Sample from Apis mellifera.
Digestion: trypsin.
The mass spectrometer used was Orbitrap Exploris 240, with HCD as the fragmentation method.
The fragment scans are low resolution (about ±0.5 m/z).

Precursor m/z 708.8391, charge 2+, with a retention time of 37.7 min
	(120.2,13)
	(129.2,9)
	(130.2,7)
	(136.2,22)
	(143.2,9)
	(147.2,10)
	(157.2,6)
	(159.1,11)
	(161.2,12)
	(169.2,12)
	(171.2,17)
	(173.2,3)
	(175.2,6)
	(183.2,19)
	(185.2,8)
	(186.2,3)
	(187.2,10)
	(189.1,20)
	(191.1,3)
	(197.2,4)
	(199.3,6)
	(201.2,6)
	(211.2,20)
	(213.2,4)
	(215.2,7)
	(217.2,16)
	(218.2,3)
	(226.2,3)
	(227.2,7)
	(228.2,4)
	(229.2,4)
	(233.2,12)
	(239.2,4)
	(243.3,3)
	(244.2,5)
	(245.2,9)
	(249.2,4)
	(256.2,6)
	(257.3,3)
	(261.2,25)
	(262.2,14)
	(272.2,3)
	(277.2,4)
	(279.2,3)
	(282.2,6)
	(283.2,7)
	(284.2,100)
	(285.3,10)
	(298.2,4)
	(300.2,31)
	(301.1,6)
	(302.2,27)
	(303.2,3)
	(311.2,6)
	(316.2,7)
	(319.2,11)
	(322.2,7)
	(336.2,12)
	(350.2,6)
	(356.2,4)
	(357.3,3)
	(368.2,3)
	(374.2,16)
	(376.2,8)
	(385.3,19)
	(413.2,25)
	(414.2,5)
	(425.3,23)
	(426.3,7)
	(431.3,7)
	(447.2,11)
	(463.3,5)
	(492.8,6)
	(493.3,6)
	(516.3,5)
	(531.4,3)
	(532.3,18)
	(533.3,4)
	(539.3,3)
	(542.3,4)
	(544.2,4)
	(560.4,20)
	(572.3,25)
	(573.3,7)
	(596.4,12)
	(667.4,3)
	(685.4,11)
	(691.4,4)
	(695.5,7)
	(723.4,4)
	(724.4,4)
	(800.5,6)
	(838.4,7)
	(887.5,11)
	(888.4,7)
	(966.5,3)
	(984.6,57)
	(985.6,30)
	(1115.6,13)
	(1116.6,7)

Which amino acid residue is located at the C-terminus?
The residue is lysine (K).

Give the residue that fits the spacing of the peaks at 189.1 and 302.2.
The gap amounts to 113.1; the matching residue is leucine or isoleucine (L/I) at residue mass 113.1.

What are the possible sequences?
{"STIMPSDIFYDK": "99%"}

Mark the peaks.
120.2 is imm(F), 129.2 is y1-H2O, 136.2 is imm(Y), 147.2 is y1, 161.2 is a2, 171.2 is b2-H2O, 189.1 is b2, 244.2 is y2-H2O, 245.2 is y2-NH3, 262.2 is y2, 284.2 is b3-H2O, 302.2 is b3, 425.3 is y3, 426.3 is y3 isotope, 572.3 is y4, 573.3 is y4 isotope, 667.4 is y5-H2O, 685.4 is y5, 800.5 is y6, 887.5 is y7, 888.4 is y7 isotope, 966.5 is y8-H2O, 984.6 is y8, 985.6 is y8 isotope, 1115.6 is y9, 1116.6 is y9 isotope

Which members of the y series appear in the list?
y1, y2, y3, y4, y5, y6, y7, y8 and y9.

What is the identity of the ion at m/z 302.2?
At m/z 302.2: b3, corresponding to the first 3 residues (STI), charge 1+.

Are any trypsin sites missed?
No, none.